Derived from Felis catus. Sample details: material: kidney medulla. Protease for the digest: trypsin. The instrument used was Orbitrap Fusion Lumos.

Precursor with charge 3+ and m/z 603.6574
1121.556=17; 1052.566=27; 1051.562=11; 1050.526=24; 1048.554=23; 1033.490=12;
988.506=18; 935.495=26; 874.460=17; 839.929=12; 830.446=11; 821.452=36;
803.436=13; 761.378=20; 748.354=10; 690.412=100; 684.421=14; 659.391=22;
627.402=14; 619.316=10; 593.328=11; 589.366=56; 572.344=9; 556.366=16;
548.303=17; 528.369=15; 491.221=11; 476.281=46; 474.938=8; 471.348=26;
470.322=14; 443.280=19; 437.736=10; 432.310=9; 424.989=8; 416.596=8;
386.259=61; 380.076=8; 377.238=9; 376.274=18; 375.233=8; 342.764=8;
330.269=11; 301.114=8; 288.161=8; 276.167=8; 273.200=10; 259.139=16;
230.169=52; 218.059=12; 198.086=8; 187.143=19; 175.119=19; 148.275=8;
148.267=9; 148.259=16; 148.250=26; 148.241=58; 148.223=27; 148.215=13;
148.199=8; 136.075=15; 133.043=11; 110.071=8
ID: IK[+229.1629]GC[+57.0215]ADNMTLTVTR (secure, 99%)
Formula: C72[13C]4H134N21[15N]O24S2
Theoretical neutral mass: 1807.9487 Da
Intensity explained: 48%
Cleavages seen: 12 of 13
Protein: PDZ and LIM domain 1 (PDLIM1, A0ABI7XWP8)
Taxon: Felis catus
Observed mass: 1807.950 Da
Labelled peaks:
imm(C(cam))	133.043
y(1)	175.119
GC[+57.0215] internal	218.059
intact tag	230.169
y(2)-NH3	259.139
y(2)	276.167
ADN internal	301.114
y(3)	375.233
b(6) 2+	437.736
b(2)	471.348
y(4)	476.281
b(3)	528.369
y(5)-NH3	572.344
y(5)	589.366
y(6)	690.412
y(7)-H2O	803.436
y(7)	821.452
y(13)-NH3 2+	839.929
b(6)	874.460
y(8)	935.495
b(7)	988.506
y(9)-NH3	1033.490
y(9)	1050.526
y(10)	1121.556